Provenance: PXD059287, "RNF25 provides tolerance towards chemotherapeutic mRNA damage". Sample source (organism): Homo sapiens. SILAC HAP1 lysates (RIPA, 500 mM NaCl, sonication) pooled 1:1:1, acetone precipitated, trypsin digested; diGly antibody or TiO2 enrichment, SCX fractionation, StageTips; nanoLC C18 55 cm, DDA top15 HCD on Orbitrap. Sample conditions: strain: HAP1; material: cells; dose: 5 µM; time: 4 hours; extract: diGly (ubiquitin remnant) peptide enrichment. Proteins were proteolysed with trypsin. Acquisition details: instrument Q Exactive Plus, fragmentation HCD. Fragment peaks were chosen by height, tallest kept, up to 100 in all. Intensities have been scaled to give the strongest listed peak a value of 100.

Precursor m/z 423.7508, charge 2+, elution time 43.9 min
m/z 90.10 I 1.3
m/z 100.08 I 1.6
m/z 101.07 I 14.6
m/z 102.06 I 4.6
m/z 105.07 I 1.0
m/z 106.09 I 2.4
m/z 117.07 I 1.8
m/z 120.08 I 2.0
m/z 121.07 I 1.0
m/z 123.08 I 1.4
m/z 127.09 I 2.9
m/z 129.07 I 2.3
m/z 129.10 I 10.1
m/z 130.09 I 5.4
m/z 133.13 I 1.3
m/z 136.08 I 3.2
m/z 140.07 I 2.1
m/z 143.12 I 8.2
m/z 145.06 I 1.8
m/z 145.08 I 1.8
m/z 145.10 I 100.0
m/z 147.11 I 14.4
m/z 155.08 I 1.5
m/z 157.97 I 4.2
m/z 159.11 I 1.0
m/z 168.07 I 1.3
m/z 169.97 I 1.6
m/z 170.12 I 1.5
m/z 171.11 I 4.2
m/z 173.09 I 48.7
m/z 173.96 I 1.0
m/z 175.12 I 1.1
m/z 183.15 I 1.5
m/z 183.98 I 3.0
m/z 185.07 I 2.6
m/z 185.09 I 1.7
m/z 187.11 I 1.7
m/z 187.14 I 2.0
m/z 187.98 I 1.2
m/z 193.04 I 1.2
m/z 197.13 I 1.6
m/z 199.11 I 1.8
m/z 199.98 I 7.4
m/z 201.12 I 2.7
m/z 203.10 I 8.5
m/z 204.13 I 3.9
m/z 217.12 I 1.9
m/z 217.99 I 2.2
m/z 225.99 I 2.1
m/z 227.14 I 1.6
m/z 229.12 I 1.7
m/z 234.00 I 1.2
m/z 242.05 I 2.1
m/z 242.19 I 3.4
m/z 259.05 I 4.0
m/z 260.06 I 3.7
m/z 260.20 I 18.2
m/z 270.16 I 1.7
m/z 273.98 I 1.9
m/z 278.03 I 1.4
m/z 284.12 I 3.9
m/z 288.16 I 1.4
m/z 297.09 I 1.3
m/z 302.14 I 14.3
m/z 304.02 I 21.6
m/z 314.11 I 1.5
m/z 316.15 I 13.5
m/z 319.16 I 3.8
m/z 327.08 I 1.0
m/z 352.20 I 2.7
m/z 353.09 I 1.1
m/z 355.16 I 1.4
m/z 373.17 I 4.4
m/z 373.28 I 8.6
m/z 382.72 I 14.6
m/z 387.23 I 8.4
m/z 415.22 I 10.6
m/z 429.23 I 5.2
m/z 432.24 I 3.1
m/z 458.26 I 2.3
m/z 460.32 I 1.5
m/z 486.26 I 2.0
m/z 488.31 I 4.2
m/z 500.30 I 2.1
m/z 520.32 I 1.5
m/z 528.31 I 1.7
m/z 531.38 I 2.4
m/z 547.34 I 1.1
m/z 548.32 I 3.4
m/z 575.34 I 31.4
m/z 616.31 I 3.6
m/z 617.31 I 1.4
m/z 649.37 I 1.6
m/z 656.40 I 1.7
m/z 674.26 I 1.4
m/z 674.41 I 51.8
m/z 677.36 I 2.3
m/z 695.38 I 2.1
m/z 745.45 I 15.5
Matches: {"TAVSDILK": "99%"}
Mods: none; Precursor mass error: +1.4 ppm; Intensity explained: 65%; Protein: BRCA2-interacting transcriptional repressor EMSY (EMSY, Q7Z589); Protein's organism: Homo sapiens
Peak annotations: y1-H2O (129.10); y1-NH3 (130.09); int(AV-CO) (143.12); a2 (145.10); y1 (147.11); b2-H2O (155.08); int(VS-CO) (159.11); int(AV) (171.11); b2 (173.09); int(VS) (187.11); int(DI-CO) (201.12); int(DI) (229.12); y2-H2O (242.19); y2 (260.20); int(VSD-H2O) (284.12); int(VSD) (302.14); int(SDI) (316.15); int(AVSD) (373.17); y3 (373.28); int(VSDI) (415.22); int(SDIL) (429.23); y4 (488.31); y5 (575.34); y6-H2O (656.40); y6 (674.41); y7 (745.45)